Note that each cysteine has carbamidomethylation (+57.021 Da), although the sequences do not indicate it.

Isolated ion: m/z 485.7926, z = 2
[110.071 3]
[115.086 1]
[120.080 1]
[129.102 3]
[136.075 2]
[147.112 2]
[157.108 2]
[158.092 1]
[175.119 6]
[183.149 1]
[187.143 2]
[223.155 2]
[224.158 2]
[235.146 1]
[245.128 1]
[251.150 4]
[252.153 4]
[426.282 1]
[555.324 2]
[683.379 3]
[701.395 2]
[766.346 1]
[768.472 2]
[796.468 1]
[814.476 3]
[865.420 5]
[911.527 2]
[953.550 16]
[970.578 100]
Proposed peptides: {"RLGVEQLR": "90%"}
Mods: none | Theoretical neutral mass: 969.5720 Da | Precursor mass error: -1.4 ppm | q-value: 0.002 | Precursor neutral mass: 969.571 Da
Fragment assignments: y1-H2O (157.11), y1-NH3 (158.09), y1 (175.12), b4 (426.28), b5 (555.32), b6 (683.38), y6 (701.40), a7 (768.47), b7 (796.47), y7 (814.48), precursor (970.58)

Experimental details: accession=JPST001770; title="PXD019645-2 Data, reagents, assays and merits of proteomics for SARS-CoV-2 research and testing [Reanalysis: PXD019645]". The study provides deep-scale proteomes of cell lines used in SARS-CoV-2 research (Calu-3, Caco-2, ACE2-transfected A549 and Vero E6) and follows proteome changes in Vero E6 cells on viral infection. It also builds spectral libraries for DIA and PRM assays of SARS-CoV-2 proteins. The digesting enzyme was trypsin. The data come from Orbitrap Fusion Lumos.